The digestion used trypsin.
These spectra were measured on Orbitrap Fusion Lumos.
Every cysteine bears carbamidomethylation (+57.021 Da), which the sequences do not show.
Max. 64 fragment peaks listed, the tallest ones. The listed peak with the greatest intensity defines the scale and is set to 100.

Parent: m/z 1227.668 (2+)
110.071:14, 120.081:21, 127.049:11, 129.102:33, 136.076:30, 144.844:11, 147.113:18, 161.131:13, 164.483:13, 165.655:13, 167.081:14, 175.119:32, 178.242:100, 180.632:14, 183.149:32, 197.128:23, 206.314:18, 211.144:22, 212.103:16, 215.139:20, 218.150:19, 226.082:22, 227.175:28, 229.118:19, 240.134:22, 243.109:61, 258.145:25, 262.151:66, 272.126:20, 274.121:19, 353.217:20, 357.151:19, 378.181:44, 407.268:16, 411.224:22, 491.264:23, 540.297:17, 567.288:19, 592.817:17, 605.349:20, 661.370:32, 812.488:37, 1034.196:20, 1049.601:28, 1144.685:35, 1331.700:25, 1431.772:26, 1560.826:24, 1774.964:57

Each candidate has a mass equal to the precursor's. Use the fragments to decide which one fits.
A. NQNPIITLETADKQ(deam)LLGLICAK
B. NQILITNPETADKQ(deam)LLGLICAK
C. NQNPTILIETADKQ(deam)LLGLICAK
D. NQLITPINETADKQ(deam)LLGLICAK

The peptide is NQNPIITLETADKQ(deam)LLGLICAK (A).

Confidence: fairly high
Fragment annotation:
147.113,y1
218.150,y2
378.181,y3
491.264,y4
661.370,y6
1144.685,y10
1431.772,y13
1560.826,y14
1774.964,y16
1049.601,y19++
243.109,b2
357.151,b3
567.288,b5
129.102,y1-H2O
226.082,b2-NH3